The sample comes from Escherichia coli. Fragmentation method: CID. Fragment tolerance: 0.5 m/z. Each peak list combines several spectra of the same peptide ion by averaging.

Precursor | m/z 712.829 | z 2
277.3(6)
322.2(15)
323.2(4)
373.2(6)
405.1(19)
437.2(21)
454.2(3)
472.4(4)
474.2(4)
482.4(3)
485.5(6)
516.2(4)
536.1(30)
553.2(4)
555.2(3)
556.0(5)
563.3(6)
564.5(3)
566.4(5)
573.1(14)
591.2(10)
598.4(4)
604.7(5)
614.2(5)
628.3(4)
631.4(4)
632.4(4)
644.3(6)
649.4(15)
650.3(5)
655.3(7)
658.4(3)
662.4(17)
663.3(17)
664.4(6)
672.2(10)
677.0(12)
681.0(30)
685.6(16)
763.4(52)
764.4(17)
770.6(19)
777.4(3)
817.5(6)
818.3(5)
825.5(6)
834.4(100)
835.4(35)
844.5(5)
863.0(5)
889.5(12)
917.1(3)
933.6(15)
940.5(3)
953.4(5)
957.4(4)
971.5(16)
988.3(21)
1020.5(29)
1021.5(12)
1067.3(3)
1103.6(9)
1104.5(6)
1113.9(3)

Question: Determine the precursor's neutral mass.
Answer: Result 1423.643 Da; calc: (m/z − 1.00728) × 2.

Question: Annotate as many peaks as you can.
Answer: y2 at 322.2; y3 at 437.2; y4 at 536.1; y5 at 649.4; y6 at 763.4; y7 at 834.4; y8 at 933.6; y9 at 1020.5; b2 at 277.3; b3 at 405.1; b5 at 591.2; b6 at 662.4; b8 at 889.5; b9 at 988.3; b10 at 1103.6; y5-18 at 631.4; y7-17 at 817.5; b4-18 at 474.2; b5-18 at 573.1; b6-18 at 644.3; b9-17 at 971.5; a5 at 563.3; y5 isotope at 650.3; y6 isotope at 764.4; y7 isotope at 835.4; y9 isotope at 1021.5; b10 isotope at 1104.5

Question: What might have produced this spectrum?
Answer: M(ox)EQSVANLVDM(ox)R
Chance of being right: 0.99

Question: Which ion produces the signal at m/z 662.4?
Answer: The signal at m/z 662.4 corresponds to b6, namely the first 6 residues (MEQSVA), charge 1+.